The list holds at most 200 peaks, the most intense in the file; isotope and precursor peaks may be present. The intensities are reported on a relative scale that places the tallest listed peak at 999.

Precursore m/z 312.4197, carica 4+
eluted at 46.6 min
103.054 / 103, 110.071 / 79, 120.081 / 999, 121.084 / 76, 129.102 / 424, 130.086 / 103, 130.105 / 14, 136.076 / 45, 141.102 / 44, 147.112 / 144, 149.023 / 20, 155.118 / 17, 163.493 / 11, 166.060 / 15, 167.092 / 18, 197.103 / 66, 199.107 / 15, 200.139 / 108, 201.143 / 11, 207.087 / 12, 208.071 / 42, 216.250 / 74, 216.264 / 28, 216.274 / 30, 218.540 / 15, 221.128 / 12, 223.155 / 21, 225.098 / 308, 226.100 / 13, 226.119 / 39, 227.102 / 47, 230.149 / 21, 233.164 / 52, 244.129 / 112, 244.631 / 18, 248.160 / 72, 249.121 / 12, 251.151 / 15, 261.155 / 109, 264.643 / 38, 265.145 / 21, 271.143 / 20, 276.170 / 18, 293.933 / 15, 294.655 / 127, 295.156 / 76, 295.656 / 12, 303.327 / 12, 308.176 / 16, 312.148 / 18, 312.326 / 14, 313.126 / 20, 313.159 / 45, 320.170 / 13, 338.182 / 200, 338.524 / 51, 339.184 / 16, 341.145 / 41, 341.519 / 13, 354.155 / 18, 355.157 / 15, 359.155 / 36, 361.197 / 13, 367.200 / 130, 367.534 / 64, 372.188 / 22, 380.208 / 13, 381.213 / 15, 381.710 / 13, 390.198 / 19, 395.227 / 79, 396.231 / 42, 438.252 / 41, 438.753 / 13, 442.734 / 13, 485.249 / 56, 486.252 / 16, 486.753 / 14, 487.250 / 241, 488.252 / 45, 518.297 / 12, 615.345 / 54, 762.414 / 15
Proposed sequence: FSHLFKPENK - 0.99
Modified residues: none
Molecular formula: C59H87N15O15
Cleavages seen: 8 of 9
From protein: PorB subunit of pyruvate:flavodoxin oxidoreductase (NAMH_0243, B9L7Q9)
Protein positions: 283-292
Fragment matches: 147.112 (y1+); 261.155 (y2+); 390.198 (y3+); 487.250 (y4+); 244.129 (y4++); 615.345 (y5+); 308.176 (y5++); 762.414 (y6+); 381.710 (y6++); 438.252 (y7++); 367.200 (y9+++); 485.249 (b4+); 129.102 (y1-H2O+); 130.086 (y1-NH3+); 372.188 (y3-H2O+); 354.155 (b3-H2O+); 197.103 (SH-CO internal); 199.107 (PE-CO internal); 207.087 (SH-H2O internal); 223.155 (HL-CO internal); 225.098 (SH internal); 227.102 (PE internal); 251.151 (HL internal); 276.170 (FK internal); 320.170 (SHL-H2O internal); 338.182 (SHL internal); 341.145 (PEN internal); 110.071 (immonium H); 120.081 (immonium F); 121.084 (immonium F isotope); 130.105 (y1-H2O+ isotope); 226.100 (SH internal isotope); 244.631 (y4++ isotope); 339.184 (SHL internal isotope); 367.534 (y9+++ isotope); 438.753 (y7++ isotope); 486.252 (b4+ isotope); 488.252 (y4+ isotope)

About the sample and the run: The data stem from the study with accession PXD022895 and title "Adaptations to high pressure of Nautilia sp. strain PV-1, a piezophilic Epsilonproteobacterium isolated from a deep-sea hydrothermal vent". Origin (species): Nautilia sp. PV-1. The sample: strain: PV-1; material: cells; genome: NZ_CP026530. The proteins were cleaved with trypsin. Measured on Q Exactive HF.